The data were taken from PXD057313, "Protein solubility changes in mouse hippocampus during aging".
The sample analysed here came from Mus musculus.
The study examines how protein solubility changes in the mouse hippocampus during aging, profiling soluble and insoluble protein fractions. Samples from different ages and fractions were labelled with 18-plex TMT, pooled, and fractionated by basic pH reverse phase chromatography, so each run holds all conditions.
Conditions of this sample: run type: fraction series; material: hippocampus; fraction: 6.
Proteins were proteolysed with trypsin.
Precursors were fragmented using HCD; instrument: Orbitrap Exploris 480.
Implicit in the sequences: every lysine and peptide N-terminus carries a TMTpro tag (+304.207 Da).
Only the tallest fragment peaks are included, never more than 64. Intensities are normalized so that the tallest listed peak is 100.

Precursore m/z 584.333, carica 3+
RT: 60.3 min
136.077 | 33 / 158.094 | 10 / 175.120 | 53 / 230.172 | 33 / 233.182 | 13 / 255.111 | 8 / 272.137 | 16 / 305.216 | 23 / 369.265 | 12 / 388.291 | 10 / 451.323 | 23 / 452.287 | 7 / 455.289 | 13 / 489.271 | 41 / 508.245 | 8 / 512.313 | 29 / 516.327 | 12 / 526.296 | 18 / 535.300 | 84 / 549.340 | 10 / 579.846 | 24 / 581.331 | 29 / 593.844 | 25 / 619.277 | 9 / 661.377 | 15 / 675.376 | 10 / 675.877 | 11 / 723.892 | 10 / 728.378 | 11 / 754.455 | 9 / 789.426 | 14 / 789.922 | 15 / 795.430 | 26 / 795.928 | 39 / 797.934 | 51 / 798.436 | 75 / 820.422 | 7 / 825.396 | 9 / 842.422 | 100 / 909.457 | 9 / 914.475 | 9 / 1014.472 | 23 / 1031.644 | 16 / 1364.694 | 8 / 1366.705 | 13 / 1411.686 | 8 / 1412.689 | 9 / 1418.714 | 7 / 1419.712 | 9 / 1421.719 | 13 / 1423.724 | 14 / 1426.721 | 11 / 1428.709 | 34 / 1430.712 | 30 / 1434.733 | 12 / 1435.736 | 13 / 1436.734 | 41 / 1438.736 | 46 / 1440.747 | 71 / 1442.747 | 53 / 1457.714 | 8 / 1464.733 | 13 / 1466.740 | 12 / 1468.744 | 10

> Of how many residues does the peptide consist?
Residues: 9.

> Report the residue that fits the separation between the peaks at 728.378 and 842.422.
The observed gap, 114.044, agrees with the residue mass of asparagine (N), 114.043.

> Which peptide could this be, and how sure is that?
KGDNYYLNR
Confidence: confident

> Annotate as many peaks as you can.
[(136.077, "imm(Y)"), (158.094, "y1-17"), (175.120, "y1"), (272.137, "y2-17"), (305.216, "whole tag"), (369.265, "b1^2"), (455.289, "b3^2"), (512.313, "b4^2"), (593.844, "b5^2"), (675.376, "b6^2"), (675.877, "b6^2+i"), (728.378, "y5"), (825.396, "y6-17"), (842.422, "y6"), (1014.472, "y8")]

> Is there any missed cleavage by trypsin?
After K1; 1 in total.